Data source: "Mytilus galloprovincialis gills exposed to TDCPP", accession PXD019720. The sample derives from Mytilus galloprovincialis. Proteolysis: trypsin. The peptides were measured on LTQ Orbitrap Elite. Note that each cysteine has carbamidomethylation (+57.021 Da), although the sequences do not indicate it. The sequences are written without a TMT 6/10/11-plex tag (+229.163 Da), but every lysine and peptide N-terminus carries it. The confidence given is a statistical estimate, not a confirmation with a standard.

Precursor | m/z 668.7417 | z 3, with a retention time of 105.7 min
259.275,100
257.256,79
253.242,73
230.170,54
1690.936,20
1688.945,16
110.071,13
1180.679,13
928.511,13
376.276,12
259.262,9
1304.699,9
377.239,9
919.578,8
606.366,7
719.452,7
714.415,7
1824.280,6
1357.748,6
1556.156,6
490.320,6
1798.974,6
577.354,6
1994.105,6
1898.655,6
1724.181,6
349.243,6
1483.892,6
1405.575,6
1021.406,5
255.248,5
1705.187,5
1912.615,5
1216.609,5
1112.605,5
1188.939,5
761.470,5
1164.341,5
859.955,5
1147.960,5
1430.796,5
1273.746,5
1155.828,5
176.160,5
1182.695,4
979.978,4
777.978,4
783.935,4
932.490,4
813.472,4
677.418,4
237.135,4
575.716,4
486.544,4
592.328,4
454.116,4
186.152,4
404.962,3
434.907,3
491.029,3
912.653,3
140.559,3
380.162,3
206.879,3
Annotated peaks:
376.276	y1
606.366	y3
719.452	y4
377.239	b1
490.320	b2
577.354	b3
714.415	b4
928.511	b6
349.243	a1
110.071	imm(H)
230.170	intact tag
Assignment: FLSHVDKITEK - 90%
Modifications: only the fixed ones; Bond coverage: 8 of 10; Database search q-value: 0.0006; Protein match: thiopurine S-methyltransferase (MGAL_10B062599, A0A8B6DL36)